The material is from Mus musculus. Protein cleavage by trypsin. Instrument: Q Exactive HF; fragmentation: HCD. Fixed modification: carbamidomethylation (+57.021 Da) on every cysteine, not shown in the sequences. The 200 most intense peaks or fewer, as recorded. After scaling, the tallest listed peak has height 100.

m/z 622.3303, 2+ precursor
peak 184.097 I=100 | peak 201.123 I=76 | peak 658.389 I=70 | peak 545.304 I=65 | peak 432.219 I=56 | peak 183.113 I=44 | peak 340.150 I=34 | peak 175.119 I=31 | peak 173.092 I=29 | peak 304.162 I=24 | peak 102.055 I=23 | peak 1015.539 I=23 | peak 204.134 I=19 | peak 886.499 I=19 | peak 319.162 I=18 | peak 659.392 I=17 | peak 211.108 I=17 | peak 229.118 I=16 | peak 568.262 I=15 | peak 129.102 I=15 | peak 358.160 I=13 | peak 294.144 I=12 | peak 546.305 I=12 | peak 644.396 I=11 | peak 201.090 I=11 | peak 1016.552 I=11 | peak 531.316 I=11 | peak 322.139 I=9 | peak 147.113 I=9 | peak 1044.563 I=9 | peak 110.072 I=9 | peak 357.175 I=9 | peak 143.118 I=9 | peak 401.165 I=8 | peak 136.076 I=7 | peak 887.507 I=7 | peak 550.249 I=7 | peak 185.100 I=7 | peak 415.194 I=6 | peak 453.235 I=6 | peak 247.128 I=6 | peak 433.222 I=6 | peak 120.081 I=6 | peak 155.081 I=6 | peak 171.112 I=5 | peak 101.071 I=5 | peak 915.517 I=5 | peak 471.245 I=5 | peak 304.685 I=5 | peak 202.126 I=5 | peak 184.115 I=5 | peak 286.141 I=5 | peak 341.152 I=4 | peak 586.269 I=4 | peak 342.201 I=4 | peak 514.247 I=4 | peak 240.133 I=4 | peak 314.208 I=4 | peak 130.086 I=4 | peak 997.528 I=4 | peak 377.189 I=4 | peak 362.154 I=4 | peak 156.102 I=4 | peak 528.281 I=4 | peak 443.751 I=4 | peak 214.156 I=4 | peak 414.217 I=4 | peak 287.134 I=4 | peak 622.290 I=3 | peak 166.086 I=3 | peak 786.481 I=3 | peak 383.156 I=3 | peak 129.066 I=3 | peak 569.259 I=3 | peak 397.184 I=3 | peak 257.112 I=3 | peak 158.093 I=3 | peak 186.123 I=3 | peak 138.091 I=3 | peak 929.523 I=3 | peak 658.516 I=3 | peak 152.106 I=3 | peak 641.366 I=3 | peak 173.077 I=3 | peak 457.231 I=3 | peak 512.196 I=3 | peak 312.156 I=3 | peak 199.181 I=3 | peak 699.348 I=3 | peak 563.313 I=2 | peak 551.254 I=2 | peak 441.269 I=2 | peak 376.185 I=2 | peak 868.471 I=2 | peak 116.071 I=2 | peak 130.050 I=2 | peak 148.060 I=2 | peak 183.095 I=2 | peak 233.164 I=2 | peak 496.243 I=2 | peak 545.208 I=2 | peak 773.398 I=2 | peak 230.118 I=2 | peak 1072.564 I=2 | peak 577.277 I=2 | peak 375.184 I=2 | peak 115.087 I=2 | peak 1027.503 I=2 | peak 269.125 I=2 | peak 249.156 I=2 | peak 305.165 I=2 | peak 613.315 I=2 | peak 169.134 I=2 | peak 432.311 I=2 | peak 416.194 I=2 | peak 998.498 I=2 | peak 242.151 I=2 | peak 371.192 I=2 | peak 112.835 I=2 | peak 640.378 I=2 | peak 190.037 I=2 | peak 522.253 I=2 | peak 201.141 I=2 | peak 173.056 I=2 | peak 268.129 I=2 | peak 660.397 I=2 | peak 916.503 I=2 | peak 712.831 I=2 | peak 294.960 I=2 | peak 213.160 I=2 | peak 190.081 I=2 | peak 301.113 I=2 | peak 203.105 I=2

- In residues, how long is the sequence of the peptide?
  A total of 9 residues.

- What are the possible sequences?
  EVEK[Succinyl]LIQER
Match probability: 99%

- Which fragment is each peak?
  201.123 a2, 658.389 y5, 545.304 y4, 432.219 y3, 340.150 b3-H2O, 175.119 y1, 304.162 y2, 102.055 a1, 1015.539 y7, 886.499 y6, 659.392 y5+i, 211.108 b2-H2O, 229.118 b2, 568.262 b4-H2O, 358.160 b3, 546.305 y4+i, 1016.552 y7+i, 887.507 y6+i, 415.194 y3-NH3, 453.235 int EK[Succinyl]L-H2O, 433.222 y3+i, 101.071 imm Q, 471.245 int EK[Succinyl]L, 202.126 a2+i, 341.152 b3-H2O+i, 586.269 b4, 342.201 int K[Succinyl]L, 314.208 int K[Succinyl]L-CO, 997.528 y7-H2O, 528.281 y4-NH3, 443.751 y6^2, 214.156 int IQ-CO, 287.134 y2-NH3, 158.093 y1-NH3, 641.366 y5-NH3, 457.231 int VEK[Succinyl], 699.348 b5, 305.165 y2+i, 416.194 y3-NH3+i, 242.151 int IQ, 371.192 int IQE, 640.378 y5-H2O, 660.397 y5+2i

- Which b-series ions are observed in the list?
  b2, b3, b4 and b5.

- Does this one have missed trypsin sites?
  No, none.

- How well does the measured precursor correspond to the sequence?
  m/z calculated: 622.3301. Resulting error: +0.4 ppm.

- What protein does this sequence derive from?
  Creatine kinase U-type, mitochondrial (Ckmt1, P30275), residues 293 to 301.